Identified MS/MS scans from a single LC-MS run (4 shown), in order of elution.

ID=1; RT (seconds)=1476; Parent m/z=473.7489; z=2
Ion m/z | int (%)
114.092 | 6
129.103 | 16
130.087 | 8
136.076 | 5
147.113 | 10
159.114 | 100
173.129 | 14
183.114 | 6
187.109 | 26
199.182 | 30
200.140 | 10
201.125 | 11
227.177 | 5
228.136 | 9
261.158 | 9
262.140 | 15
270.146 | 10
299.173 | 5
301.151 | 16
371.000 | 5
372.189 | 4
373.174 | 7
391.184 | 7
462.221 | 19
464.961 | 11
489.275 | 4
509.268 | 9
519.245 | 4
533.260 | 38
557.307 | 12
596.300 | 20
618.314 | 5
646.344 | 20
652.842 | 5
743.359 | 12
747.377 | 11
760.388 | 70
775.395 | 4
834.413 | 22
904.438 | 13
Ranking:
  SVNLAAEDK, firm
Backbone bonds with an ion: 7 of 8
Neutral mass: 945.483 Da
Annotated peaks: 129.103 (y1-H2O); 130.087 (y1-NH3); 147.113 (y1); 159.114 (a2); 187.109 (b2); 200.140 (internal NL-CO); 228.136 (internal NL); 262.140 (y2); 299.173 (internal NLA); 301.151 (b3); 373.174 (y3-H2O); 391.184 (y3); 462.221 (y4); 533.260 (y5); 646.344 (y6); 743.359 (y7-NH3); 760.388 (y7)

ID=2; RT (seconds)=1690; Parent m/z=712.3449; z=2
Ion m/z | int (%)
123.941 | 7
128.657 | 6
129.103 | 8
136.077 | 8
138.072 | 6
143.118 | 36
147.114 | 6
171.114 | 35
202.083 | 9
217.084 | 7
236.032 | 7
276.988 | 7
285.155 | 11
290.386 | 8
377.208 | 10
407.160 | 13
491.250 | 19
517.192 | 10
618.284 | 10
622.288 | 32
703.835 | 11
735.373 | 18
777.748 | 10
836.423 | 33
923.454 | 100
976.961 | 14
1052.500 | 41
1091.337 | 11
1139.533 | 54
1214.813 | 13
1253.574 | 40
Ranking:
  VANSESTLMNTEK, firm
Backbone bonds with an ion: 10 of 12
Neutral mass: 1422.675 Da
Annotated peaks: 129.103 (y1-H2O); 143.118 (a2); 147.114 (y1); 171.114 (b2); 202.083 (internal NS); 217.084 (internal SE); 285.155 (b3); 377.208 (y3); 491.250 (y4); 618.284 (y11-H2O++); 622.288 (y5); 703.835 (p-NH3++); 735.373 (y6); 836.423 (y7); 923.454 (y8); 1052.500 (y9); 1139.533 (y10); 1253.574 (y11)

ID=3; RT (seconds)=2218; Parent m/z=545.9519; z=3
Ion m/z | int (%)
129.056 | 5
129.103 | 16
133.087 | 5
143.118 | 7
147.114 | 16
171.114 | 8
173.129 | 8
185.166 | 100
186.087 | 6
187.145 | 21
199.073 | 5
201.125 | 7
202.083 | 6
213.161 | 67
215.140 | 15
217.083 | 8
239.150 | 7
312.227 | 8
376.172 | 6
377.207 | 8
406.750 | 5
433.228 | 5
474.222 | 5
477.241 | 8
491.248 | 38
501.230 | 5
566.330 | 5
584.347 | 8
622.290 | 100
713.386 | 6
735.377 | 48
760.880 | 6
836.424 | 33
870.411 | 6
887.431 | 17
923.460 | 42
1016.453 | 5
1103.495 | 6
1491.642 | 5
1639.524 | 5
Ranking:
  VLVANSESTLMNTEK, firm
Backbone bonds with an ion: 10 of 14
Neutral mass: 1634.834 Da
Annotated peaks: 129.103 (y1-H2O); 143.118 (internal VA-CO); 147.114 (y1); 171.114 (internal VA); 185.166 (a2); 186.087 (internal AN); 187.145 (internal TL-CO); 199.073 (internal SE-H2O); 202.083 (internal NS); 213.161 (b2); 215.140 (internal TL); 217.083 (internal SE); 312.227 (b3); 377.207 (y3); 474.222 (y4-NH3); 491.248 (y4); 566.330 (b6-H2O); 584.347 (b6); 622.290 (y5); 713.386 (b7); 735.377 (y6); 836.424 (y7); 923.460 (y8)

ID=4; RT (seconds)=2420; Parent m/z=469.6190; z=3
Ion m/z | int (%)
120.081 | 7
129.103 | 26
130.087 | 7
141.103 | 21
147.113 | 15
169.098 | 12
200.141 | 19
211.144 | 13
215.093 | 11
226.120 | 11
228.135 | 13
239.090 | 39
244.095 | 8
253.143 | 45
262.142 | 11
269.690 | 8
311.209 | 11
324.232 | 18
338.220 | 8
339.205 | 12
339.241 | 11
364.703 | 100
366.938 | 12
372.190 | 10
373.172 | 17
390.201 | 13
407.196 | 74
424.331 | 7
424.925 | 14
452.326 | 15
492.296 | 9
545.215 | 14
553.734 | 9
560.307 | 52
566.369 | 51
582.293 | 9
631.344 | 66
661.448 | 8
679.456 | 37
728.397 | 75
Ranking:
  NLKPLLPAGIQDK, firm
Backbone bonds with an ion: 8 of 12
Neutral mass: 1405.835 Da
Annotated peaks: 129.103 (y1-H2O); 130.087 (y1-NH3); 141.103 (internal PA-CO); 147.113 (y1); 169.098 (internal PA); 200.141 (a2); 211.144 (internal PL); 226.120 (internal PAG); 228.135 (b2); 244.095 (internal QD); 262.142 (y2); 324.232 (internal PLL); 338.220 (b3-H2O); 339.205 (b3-NH3); 339.241 (internal LKP); 364.703 (y7++); 372.190 (y3-H2O); 373.172 (y3-NH3); 390.201 (y3); 452.326 (internal LKPL); 560.307 (y5); 566.369 (b5); 582.293 (internal PAGIQD); 631.344 (y6); 661.448 (b6-H2O); 679.456 (b6); 728.397 (y7)

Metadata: Sample source (organism): Homo sapiens. Acquired with HCD fragmentation.